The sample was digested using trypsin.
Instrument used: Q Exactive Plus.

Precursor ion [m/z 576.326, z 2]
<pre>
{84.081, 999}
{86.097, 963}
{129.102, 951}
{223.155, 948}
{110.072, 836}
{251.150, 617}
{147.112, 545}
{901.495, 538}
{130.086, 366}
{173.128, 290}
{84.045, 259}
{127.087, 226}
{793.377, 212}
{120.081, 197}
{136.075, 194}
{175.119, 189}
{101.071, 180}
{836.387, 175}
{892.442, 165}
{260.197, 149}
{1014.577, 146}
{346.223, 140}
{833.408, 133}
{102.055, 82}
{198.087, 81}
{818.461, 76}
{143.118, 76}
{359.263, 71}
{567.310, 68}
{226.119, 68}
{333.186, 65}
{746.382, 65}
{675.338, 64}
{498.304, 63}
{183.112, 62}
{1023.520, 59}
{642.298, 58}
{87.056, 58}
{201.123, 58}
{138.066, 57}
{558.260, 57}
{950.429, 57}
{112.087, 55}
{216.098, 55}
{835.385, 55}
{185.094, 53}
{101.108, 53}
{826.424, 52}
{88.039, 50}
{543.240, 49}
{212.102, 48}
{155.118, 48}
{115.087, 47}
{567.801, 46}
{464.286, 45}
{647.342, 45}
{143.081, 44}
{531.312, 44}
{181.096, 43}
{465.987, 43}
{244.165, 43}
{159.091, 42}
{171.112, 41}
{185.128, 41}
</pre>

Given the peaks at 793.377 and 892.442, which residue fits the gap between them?
The gap amounts to 99.065; the matching residue is valine (V) at residue mass 99.068.

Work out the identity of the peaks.
147.112 = y1 +K; 260.197 = y2 +I; 359.263 = y3 +V; 531.312 = y5 +GD; 901.495 = y8 +LQE; 1014.577 = y9 +I; 251.150 = b2 +HI; 793.377 = b7; 892.442 = b8 +V; 129.102 = y1-H2O; 130.086 = y1-NH3; 346.223 = b3-H2O; 223.155 = a2; 567.310 = precursor-H2O(2+); 567.801 = precursor-NH3(2+); 84.045 = imm(E-H2O); 84.081 = imm(K-NH3); 86.097 = imm(L/I); 88.039 = imm(D); 101.071 = imm(Q); 101.108 = imm(K); 102.055 = imm(E); 110.072 = imm(H)

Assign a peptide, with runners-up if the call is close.
  HILQEGDVIK [high, 99%]